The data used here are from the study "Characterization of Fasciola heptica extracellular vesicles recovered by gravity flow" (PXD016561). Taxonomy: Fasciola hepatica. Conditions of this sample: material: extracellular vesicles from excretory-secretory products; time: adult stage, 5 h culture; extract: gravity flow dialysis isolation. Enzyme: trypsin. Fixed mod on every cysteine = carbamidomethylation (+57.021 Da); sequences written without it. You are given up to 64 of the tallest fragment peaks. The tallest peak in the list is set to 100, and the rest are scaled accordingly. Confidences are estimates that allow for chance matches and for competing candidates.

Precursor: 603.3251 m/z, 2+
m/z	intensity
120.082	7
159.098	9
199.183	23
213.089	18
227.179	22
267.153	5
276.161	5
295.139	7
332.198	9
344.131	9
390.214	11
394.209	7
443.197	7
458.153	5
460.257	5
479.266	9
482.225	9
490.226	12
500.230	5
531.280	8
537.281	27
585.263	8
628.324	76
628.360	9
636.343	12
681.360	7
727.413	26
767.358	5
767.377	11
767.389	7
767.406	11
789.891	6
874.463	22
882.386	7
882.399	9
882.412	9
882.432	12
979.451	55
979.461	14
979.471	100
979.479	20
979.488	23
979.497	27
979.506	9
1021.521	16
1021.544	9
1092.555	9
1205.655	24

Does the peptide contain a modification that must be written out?
None to report.

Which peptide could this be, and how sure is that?
ILPDMVFNTR
Assignment confidence: probable
Next best: none

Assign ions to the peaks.
120.082 = imm F; 199.183 = a2; 227.179 = b2; 276.161 = y2; 344.131 = int PDM; 390.214 = y3; 443.197 = int PDMV; 537.281 = y4; 636.343 = y5; 767.389 = y6; 882.412 = y7; 979.471 = y8; 1092.555 = y9

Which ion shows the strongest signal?
That peak, m/z 979.471, is y8: the last 8 residues (PDMVFNTR), charge 1+.

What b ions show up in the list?
b2.